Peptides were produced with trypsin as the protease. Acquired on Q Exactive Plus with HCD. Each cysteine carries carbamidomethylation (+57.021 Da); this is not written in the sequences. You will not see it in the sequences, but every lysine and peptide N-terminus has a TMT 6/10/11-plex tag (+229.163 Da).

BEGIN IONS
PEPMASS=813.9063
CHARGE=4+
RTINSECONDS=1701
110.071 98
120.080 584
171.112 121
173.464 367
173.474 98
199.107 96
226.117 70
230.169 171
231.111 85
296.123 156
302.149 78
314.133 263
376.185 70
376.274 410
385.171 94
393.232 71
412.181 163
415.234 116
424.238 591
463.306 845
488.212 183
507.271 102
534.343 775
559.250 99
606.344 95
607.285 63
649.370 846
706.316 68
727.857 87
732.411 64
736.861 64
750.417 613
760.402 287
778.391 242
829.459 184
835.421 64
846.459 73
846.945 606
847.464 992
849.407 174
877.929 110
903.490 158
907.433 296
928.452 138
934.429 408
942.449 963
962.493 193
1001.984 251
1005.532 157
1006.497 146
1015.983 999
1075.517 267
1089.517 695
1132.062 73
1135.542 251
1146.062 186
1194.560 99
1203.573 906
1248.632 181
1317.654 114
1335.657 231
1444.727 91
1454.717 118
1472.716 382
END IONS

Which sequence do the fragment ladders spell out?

The 4+ precursor ion, m/z 813.9063, has neutral mass 3251.596 Da.

Reading the y ions from the C-terminus, with water plus a proton (19.018) as the start:
y1 376.274: +357.256 = K(+229.16)
y2 463.306: +87.032 = S
y3 534.343: +71.037 = A
y4 649.370: +115.027 = D
y5 750.417: +101.047 = T
y6 847.464: +97.047 = P
y7 962.493: +115.029 = D
From the final y ion to the whole peptide (MH+): 2290.11 = unidentified residues

b ions, from the N-terminus, starting at a proton (1.007):
b1 393.232: +392.225 = Y with the terminal +229.16
b2 507.271: +114.039 = N
b3 606.344: +99.073 = V
b5 778.391: +172.047 = possibly D + G (order not shown)
b6 907.433: +129.042 = E
b7 1006.497: +99.064 = V
b8 1135.542: +129.045 = E
b9 1248.632: +113.090 = L/I
b10 1335.657: +87.025 = S
b11 1472.716: +137.059 = H

b 1472.716 plus y 962.493 differs from the neutral mass plus two protons by 818.40 = unidentified residues

The steps fix YNV(172.047 Da)EVELSH(818.40 Da)DPTDASK, where a mass stands for residues that they leave open. Mass does not tell L from I, so L stands for either.

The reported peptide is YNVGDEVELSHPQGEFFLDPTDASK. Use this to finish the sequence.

GD accounts for the 172.047 gap (calc. 172.048).
PQGEFFL accounts for the 818.40 gap (calc. 818.396).
The whole peptide comes to 3251.603 Da, against 3251.596 measured.

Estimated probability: 99%
Explained peaks: 376.274 (y1); 463.306 (y2); 534.343 (y3); 649.370 (y4); 750.417 (y5); 847.464 (y6); 424.238 (y6++); 962.493 (y7); 393.232 (b1); 507.271 (b2); 606.344 (b3); 778.391 (b5); 907.433 (b6); 1006.497 (b7); 1135.542 (b8); 1248.632 (b9); 1335.657 (b10); 1472.716 (b11); 736.861 (b11++); 877.929 (b14++); 942.449 (b15++); 1015.983 (b16++); 1089.517 (b17++); 1146.062 (b18++); 1203.573 (b19++); 732.411 (y5-H2O); 829.459 (y6-H2O); 415.234 (y6-H2O++); 1317.654 (b10-H2O); 1454.717 (b11-H2O); 727.857 (b11-H2O++); 1194.560 (b19-H2O++); 1444.727 (a11); 171.112 (internal PT-CO); 199.107 (internal PT); 226.117 (internal PQ); 296.123 (internal DPT-H2O); 314.133 (internal DPT); 376.185 (internal FLD); 385.171 (internal PTDA); 412.181 (internal PQGE); 559.250 (internal PQGEF); 706.316 (internal PQGEFF); 110.071 (H immonium); 120.080 (F immonium); 230.169 (intact tag)